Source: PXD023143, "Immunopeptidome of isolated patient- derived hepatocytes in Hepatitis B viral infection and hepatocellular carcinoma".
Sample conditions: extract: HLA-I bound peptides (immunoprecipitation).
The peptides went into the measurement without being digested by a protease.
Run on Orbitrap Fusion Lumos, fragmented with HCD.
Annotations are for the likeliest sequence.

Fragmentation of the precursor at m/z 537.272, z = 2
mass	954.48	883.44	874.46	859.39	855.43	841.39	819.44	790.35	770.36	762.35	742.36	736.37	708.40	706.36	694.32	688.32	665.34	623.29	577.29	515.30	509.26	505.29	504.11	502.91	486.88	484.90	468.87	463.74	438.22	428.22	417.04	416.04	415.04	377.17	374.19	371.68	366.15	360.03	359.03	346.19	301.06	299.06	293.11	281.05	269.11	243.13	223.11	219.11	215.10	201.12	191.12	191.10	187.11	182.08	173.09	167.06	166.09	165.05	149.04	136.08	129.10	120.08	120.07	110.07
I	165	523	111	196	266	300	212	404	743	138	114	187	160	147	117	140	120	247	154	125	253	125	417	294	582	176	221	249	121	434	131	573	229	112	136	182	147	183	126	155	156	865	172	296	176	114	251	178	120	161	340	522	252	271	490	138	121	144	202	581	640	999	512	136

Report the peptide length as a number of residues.
Length: 9 residues.

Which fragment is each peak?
[(120.07, "y1 +T"), (191.10, "y2 +A"), (708.40, "y6"), (855.43, "y7 +M(+15.99)"), (219.11, "b2 +FA"), (366.15, "b3 +M(+15.99)"), (623.29, "b5 +KE"), (770.36, "b6 +F"), (883.44, "b7 +I"), (954.48, "b8 +A"), (173.09, "y2-H2O"), (706.36, "b6-CH4SO"), (377.17, "b6-NH3²⁺"), (819.44, "b7-CH4SO"), (191.12, "a2"), (742.36, "a6"), (120.08, "imm(F)")]

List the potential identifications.
FAM(+15.99)KEFIAT
Match confidence: very high, 99%

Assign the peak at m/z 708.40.
m/z 708.40, ion y6, the last 6 residues (KEFIAT), charge 1+.

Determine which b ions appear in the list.
b2, b3, b5, b6, b7 and b8.